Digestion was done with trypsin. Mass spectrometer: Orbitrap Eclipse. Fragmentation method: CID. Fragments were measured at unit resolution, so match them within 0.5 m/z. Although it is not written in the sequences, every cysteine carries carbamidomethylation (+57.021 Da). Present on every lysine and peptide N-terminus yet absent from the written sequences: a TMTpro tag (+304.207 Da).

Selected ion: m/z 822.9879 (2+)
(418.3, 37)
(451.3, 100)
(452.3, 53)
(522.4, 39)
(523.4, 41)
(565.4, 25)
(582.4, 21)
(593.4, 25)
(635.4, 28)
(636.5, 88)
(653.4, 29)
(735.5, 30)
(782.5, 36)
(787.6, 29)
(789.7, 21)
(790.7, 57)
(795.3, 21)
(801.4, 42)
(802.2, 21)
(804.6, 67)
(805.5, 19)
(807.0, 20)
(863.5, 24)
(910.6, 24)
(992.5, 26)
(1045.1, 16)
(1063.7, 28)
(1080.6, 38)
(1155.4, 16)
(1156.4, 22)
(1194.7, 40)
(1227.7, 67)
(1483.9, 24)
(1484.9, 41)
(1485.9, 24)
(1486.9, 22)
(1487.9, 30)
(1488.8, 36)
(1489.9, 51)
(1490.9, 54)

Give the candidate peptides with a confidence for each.
LFGLQEAMK [99%]

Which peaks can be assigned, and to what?
418.3  b1
451.3  y1
565.4  b2
582.4  y2
635.4  y3-H2O
653.4  y3
735.5  b4
782.5  y4
863.5  b5
910.6  y5
992.5  b6
1063.7  b7
1080.6  y7
1194.7  b8
1227.7  y8

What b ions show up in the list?
b1, b2, b4, b5, b6, b7 and b8.

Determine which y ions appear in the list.
y1, y2, y3, y4, y5, y7 and y8.